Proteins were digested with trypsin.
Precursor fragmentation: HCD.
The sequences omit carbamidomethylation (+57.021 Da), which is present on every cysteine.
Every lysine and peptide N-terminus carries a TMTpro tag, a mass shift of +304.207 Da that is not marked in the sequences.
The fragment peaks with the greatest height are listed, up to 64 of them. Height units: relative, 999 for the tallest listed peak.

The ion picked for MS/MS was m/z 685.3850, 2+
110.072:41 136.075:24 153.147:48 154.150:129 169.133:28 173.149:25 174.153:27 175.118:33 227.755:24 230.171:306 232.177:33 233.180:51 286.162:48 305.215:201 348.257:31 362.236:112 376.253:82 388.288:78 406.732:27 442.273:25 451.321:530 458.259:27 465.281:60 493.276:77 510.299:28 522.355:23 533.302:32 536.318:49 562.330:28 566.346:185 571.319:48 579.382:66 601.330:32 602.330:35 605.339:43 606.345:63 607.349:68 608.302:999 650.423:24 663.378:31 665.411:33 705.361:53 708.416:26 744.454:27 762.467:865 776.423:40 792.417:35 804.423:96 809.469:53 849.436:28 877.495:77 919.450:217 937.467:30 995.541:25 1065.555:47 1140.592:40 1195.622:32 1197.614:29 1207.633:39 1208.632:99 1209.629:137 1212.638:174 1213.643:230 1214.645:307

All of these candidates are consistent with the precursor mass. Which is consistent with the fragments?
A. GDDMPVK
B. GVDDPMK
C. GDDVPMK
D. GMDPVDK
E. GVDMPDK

D, namely GMDPVDK.

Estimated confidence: 99%
What each peak is:
- whole tag, 305.215
- b1, 362.236
- y1, 451.321
- a2, 465.281
- b2, 493.276
- y2, 566.346
- b3, 608.302
- y3, 665.411
- b4, 705.361
- y4-H2O, 744.454
- y4, 762.467
- b5, 804.423
- y5, 877.495
- b6, 919.450